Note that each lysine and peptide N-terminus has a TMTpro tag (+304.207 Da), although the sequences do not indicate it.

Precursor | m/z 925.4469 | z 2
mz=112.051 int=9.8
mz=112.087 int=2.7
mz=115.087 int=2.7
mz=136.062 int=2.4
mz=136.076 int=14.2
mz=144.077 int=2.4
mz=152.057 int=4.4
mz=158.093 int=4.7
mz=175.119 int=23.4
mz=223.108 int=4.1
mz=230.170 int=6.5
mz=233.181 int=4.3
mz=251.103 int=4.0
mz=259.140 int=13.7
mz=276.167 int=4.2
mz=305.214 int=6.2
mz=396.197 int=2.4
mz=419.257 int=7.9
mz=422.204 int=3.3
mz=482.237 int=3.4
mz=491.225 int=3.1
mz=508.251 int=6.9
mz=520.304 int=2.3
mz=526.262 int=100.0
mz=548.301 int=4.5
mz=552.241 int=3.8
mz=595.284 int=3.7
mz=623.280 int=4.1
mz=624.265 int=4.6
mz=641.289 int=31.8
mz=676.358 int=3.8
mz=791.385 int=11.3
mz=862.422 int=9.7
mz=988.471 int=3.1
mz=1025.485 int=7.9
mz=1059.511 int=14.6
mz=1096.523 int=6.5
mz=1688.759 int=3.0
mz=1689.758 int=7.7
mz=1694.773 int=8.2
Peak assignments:
526.262 → y4
641.289 → y5
175.119 → y1
1059.511 → y9
136.076 → immonium Y
259.140 → y2-NH3
791.385 → b4
862.422 → b5
419.257 → b1
1025.485 → b6
508.251 → y4-H2O
1096.523 → b7
305.214 → tag ion
158.093 → y1-NH3
624.265 → y5-NH3
548.301 → b2
276.167 → y2
623.280 → y5-H2O
223.108 → int SY-CO
251.103 → int SY
676.358 → b3
422.204 → y3-NH3
988.471 → y8
112.087 → immonium R-NH3
520.304 → a2
Best match: NEQDAYAIN(+0.98)SYTR (prob. 99%)
Mods: deamidation on N9; Formula: C73[13C]7H121N19[15N]2O29; Mass error: -1.2 ppm; Share of listed intensity explained: 82%; Backbone bonds with an ion: 11 of 12; Species: Homo sapiens; Residues whose order the peaks leave open: S10-Y11

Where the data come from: The specimen is from Homo sapiens. Sample conditions: strain: LNCaP; material: nuclear lysate. The sample was digested using trypsin. The fragmentation method was HCD, and the measurements were made on Orbitrap Exploris 480.